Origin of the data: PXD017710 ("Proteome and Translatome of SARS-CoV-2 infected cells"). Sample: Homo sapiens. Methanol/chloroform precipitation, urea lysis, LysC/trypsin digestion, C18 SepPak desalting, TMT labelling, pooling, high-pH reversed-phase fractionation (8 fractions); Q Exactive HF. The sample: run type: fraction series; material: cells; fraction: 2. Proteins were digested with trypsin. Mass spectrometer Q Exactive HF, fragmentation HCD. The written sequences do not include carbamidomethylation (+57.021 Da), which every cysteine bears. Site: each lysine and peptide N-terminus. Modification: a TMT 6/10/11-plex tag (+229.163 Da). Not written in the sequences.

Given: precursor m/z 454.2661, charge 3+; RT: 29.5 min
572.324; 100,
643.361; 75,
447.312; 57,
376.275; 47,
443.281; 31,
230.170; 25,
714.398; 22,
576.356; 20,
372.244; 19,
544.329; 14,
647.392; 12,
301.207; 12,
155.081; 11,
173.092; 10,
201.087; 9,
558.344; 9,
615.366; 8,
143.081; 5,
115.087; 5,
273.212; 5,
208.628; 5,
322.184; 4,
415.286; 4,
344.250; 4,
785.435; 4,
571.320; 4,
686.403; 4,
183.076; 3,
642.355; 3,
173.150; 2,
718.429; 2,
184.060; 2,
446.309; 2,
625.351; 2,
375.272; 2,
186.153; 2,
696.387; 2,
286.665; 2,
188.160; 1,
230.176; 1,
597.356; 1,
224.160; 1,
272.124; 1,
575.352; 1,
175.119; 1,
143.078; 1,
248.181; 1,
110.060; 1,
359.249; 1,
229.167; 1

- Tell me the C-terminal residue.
  It is lysine (K).

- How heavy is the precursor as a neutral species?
  1359.776 Da, obtained as 3 × (m/z − 1.00728).

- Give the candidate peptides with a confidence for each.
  {"AAAEAAAEAK": "confident"}

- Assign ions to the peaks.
  376.28,y1
447.31,y2
224.16,y2^2
576.36,y3
647.39,y4
718.43,y5
301.21,b1
372.24,b2
443.28,b3
572.32,b4
643.36,b5
714.40,b6
785.44,b7
359.25,y1-17
558.34,y3-18
625.35,b5-18
696.39,b6-18
273.21,a1
344.25,a2
415.29,a3
544.33,a4
615.37,a5
686.40,a6
115.09,AA-28 internal
143.08,AA internal
173.09,AE-28 internal
183.08,AE-18 internal
201.09,AE internal
272.12,AAE internal
230.17,tag ion

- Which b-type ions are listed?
  b1, b2, b3, b4, b5, b6 and b7.

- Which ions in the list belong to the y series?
  y1, y2, y3, y4 and y5.

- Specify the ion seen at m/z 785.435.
  The signal at m/z 785.435 is annotated b7: the first 7 residues (AAAEAAA), charge 1+.